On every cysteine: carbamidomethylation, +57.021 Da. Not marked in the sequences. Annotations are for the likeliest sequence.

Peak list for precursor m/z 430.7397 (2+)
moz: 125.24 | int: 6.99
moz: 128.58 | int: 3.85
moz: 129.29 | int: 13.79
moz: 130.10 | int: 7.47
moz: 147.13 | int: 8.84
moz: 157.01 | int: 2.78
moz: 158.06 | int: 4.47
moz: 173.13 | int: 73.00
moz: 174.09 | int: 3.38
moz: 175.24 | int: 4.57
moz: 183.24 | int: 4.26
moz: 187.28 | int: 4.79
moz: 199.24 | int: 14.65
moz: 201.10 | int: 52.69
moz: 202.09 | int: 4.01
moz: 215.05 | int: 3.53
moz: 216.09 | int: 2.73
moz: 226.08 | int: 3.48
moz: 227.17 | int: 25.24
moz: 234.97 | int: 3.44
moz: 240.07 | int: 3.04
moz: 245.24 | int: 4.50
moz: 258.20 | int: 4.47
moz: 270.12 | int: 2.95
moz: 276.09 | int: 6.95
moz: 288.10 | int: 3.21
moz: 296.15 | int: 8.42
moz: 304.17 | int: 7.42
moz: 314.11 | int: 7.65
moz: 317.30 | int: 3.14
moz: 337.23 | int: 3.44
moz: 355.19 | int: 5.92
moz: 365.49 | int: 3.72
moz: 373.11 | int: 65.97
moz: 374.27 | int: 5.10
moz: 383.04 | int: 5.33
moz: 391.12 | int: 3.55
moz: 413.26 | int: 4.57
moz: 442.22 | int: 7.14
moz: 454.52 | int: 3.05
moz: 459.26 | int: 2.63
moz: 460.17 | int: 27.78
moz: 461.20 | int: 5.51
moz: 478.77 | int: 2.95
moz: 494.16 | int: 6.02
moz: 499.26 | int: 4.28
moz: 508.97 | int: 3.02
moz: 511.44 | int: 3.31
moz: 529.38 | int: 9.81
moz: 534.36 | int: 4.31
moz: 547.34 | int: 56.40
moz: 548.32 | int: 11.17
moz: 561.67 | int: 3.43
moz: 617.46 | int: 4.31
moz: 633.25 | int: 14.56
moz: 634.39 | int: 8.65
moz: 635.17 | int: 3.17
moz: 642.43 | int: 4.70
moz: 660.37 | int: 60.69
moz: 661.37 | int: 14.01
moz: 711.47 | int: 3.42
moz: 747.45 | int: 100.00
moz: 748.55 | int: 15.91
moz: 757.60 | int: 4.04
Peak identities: 147.13 (y1) | 276.09 (y2) | 373.11 (y3) | 460.17 (y4) | 547.34 (y5) | 660.37 (y6) | 747.45 (y7) | 201.10 (b2) | 314.11 (b3) | 258.20 (y2-H2O) | 355.19 (y3-H2O) | 442.22 (y4-H2O) | 529.38 (y5-H2O) | 183.24 (b2-H2O) | 296.15 (b3-H2O) | 173.13 (a2) | 461.20 (y4 isotope) | 548.32 (y5 isotope) | 661.37 (y6 isotope) | 748.55 (y7 isotope)
Peptide candidates:
* ISISSPEK | secure, 99%
Molecular formula: C37H65N9O14
Theoretical neutral mass: 859.4651 Da
Matched intensity: 70%
Bonds covered: 7 of 7
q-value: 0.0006
From protein: DNA-directed RNA polymerase subunit beta' (rpoC, A9W8N9)
Location: 23-30
Species: Methylorubrum extorquens

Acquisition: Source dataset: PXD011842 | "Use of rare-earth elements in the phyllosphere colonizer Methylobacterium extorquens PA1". Taxonomy: Methylorubrum extorquens PA1. Sample details: strain: PA1; material: bacterial cells. Protein cleavage by trypsin. Measured on Orbitrap Fusion (HCD). Expect fragment mass errors of up to 0.5 m/z.